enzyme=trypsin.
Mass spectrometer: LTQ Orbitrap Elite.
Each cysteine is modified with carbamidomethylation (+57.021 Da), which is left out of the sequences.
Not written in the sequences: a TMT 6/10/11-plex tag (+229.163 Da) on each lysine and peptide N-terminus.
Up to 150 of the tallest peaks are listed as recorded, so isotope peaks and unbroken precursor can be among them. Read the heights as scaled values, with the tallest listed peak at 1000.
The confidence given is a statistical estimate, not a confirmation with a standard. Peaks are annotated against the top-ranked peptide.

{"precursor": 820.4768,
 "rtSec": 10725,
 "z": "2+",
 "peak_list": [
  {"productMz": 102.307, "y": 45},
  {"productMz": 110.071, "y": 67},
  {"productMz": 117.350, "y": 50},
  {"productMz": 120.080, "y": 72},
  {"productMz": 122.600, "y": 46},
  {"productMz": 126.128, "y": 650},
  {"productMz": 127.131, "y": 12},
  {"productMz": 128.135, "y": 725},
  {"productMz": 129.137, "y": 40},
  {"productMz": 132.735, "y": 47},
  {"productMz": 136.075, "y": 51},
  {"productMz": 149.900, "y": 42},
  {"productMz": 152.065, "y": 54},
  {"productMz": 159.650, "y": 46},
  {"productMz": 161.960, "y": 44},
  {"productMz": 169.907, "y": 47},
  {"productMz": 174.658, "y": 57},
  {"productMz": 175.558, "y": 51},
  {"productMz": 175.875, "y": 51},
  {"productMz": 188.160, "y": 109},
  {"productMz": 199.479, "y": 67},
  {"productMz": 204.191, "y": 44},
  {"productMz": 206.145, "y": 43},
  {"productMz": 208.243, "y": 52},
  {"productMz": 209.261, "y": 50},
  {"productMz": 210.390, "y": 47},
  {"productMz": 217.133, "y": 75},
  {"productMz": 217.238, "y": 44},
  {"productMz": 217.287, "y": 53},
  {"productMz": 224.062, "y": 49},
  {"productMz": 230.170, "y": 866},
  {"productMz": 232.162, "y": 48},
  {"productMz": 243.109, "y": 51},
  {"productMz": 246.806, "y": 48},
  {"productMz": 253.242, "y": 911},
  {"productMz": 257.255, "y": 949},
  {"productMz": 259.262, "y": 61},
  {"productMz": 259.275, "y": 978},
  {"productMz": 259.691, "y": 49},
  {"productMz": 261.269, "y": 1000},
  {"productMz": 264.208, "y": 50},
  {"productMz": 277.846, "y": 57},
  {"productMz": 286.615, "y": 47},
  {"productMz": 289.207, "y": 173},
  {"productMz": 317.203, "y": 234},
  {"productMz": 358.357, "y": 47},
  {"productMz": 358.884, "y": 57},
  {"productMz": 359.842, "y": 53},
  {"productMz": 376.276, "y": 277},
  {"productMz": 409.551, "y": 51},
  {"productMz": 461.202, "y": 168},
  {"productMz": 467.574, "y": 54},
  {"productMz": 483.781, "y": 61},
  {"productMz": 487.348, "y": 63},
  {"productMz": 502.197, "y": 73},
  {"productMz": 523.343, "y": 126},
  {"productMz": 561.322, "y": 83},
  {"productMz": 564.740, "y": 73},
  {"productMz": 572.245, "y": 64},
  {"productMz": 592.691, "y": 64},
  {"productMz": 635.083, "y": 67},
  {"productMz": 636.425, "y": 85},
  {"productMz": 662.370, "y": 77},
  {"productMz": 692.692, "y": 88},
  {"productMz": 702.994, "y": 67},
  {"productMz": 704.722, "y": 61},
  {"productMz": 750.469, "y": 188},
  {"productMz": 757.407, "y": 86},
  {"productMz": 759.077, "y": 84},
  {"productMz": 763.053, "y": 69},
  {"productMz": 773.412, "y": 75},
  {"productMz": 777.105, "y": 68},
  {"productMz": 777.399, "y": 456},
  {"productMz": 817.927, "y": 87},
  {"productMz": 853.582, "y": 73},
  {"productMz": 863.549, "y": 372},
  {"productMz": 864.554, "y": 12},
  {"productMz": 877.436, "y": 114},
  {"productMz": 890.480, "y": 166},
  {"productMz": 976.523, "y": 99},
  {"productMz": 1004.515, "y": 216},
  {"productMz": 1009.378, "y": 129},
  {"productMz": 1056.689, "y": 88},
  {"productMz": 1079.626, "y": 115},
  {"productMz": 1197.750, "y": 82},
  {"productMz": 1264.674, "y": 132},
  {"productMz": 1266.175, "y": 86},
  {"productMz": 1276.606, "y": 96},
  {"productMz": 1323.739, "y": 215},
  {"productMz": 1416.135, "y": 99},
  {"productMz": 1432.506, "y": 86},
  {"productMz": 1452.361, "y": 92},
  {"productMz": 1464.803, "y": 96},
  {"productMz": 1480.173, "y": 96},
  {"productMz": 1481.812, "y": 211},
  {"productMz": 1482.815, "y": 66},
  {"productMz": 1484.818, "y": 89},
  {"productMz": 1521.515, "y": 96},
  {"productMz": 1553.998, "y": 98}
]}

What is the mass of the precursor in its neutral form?
With 1.00728 as the proton mass, (m/z − 1.00728) × 2 = 1638.939 Da.

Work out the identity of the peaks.
376.28 [y1] | 523.34 [y2] | 636.43 [y3] | 750.47 [y4] | 863.55 [y5] | 1079.63 [y7] | 1323.74 [y9] | 317.20 [b1] | 561.32 [b3] | 662.37 [b4] | 777.40 [b5] | 890.48 [b6] | 1004.52 [b7] | 1264.67 [b9] | 289.21 [a1] | 976.52 [a7] | 461.20 [internal PFTD] | 120.08 [imm F] | 230.17 [tag ion] | 126.13 [reporter] | 127.13 [reporter] | 128.14 [reporter] | 129.14 [reporter] | 864.55 [y5 13C]

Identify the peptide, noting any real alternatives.
SPFTDINLFK
Probability: 99%

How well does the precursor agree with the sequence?
Since the calculated m/z is 820.4766, the error works out to +0.2 ppm.